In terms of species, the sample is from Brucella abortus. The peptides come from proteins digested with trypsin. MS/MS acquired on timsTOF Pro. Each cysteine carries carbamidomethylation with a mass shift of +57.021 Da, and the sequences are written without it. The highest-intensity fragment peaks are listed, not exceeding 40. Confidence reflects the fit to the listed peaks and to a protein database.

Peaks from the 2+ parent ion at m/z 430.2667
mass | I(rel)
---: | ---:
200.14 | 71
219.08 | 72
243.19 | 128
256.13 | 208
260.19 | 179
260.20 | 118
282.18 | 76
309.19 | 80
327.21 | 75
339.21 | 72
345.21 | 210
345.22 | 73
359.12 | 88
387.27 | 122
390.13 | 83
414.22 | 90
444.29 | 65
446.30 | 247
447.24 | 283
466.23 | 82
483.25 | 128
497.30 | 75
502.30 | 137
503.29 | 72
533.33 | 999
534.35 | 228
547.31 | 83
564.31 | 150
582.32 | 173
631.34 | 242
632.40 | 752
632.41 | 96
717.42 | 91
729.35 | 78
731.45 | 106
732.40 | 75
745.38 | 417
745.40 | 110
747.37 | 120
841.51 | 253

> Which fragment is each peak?
y2 = 260.20, y4 = 446.30, y5 = 533.33, y6 = 632.40, b3 = 327.21, b3-18 = 309.19, b5-18 = 483.25, b6-18 = 582.32, a2 = 200.14

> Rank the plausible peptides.
QVVSSVLK, probability 0.98

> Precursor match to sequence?
Theory gives m/z 430.2660; the error is then +1.6 ppm.

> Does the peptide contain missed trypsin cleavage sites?
None were missed.

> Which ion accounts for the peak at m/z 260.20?
What appears at m/z 260.20 is y2, namely the last 2 residues (LK), charge 1+.

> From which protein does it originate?
Lipoprotein, Bmp family (BruAb2_0010, Q57A71), residues 274 to 281.